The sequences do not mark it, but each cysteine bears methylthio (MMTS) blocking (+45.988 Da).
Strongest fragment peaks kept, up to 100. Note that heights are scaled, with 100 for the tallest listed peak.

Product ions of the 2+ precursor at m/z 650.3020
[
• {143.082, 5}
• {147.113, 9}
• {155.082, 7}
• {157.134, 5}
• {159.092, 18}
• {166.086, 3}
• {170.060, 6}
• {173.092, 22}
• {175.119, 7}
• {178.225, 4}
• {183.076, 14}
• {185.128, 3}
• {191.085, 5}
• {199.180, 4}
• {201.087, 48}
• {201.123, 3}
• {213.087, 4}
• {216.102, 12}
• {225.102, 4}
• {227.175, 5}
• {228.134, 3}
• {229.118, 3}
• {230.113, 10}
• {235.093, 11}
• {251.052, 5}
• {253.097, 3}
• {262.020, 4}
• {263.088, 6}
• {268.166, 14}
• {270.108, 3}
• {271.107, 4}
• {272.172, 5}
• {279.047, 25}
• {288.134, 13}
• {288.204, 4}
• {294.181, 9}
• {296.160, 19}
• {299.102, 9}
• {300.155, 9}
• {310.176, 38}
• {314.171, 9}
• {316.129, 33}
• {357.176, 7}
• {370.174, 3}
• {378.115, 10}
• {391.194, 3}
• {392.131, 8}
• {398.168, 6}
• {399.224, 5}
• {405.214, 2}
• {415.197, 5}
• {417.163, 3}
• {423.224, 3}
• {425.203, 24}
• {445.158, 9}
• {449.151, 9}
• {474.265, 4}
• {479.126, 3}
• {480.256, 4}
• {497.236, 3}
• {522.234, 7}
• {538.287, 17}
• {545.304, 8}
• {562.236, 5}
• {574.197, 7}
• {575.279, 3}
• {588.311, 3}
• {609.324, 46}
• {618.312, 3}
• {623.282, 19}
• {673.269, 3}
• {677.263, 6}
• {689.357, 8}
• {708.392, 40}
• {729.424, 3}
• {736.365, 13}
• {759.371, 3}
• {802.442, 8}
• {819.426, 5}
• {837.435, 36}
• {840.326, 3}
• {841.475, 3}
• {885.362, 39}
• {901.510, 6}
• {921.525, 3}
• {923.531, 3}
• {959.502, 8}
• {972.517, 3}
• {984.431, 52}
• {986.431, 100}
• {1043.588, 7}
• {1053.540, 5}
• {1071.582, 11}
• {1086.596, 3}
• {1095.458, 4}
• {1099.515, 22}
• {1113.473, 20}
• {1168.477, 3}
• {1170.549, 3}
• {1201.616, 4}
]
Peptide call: EAICEVALDYK, firm, 99%
Molecular formula: C56H90N12O19S2
Calculated mass: 1298.5887 Da
Mass error: +0.6 ppm
Backbone bonds with an ion: 10 of 10
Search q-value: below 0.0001
Neutral mass: 1298.589 Da
Identified fragments:
  147.113 y1
  157.134 int. AI-CO
  173.092 a2
  183.076 b2-H2O
  185.128 int. AI
  201.087 b2
  201.123 int. EV-CO
  229.118 int. EV
  235.093 int. IC-CO
  251.052 int. CE-CO
  263.088 int. IC
  279.047 int. CE
  296.160 b3-H2O
  300.155 int. EVA
  310.176 y2
  314.171 b3
  378.115 int. CEV
  392.131 int. ICE
  399.224 int. VALD
  425.203 y3
  445.158 b4-H2O
  449.151 int. CEVA
  538.287 y4
  574.197 b5-H2O
  609.324 y5
  673.269 b6-H2O
  708.392 y6
  819.426 y7-H2O
  837.435 y7
  986.431 y8
  1099.515 y9
  1170.549 y10
Likely also present: WEVCLTMSER [z=2] - y1 175.119, b2 316.129, y3 391.194, b3 415.197, y4 522.234, y5 623.282, y6 736.365, y7 885.362, y8 984.431, y9 1113.473

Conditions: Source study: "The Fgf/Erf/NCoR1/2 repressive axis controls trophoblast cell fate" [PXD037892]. Taxon: Mus musculus. Conditions of this sample: strain: TSGFP trophoblast stem cell line; material: trophoblast stem cells; genotype: Tbl1x-3xFlag overexpression; treatment: PD0325901; dose: 3 µM; extract: anti-FLAG co-immunoprecipitation of nuclear extract, on-bead digest; method: Orbitrap Fusion Lumos. Proteins were cut into peptides with trypsin. Fragmented using HCD.